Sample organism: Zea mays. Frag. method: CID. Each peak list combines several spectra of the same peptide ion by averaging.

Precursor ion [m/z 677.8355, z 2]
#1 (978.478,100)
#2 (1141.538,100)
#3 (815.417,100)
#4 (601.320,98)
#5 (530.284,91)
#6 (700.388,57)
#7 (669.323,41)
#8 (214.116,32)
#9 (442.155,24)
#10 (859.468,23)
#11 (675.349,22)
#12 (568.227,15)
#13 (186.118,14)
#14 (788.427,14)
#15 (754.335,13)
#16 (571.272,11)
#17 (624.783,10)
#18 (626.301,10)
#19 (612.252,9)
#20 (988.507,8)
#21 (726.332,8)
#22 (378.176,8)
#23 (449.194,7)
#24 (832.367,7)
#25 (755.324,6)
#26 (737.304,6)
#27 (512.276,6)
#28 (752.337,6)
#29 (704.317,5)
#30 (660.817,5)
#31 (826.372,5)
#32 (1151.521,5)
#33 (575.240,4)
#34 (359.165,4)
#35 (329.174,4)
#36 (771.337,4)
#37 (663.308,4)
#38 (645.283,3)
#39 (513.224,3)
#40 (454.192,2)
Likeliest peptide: NVYYDVAPSAQK (prob. 99%)
Modifications: none
Molecular formula: C61H91N15O20
Theoretical neutral mass: 1353.6565 Da
Intensity explained: 80%
Stretches of unproven order: N1-V2, P8-K12
Explained peaks: 186.118 [a2]; 214.116 [b2]; 329.174 [y3-NH3]; 359.165 [b3-H2O]; 442.155 [internal YYD]; 449.194 [internal YDVA]; 512.276 [y5-H2O]; 530.284 [y5]; 571.272 [y10^2]; 601.320 [y6]; 669.323 [p-NH3^2]; 700.388 [y7]; 726.332 [a6]; 737.304 [b6-NH3]; 754.335 [b6]; 815.417 [y8]; 978.478 [y9]; 1141.538 [y10]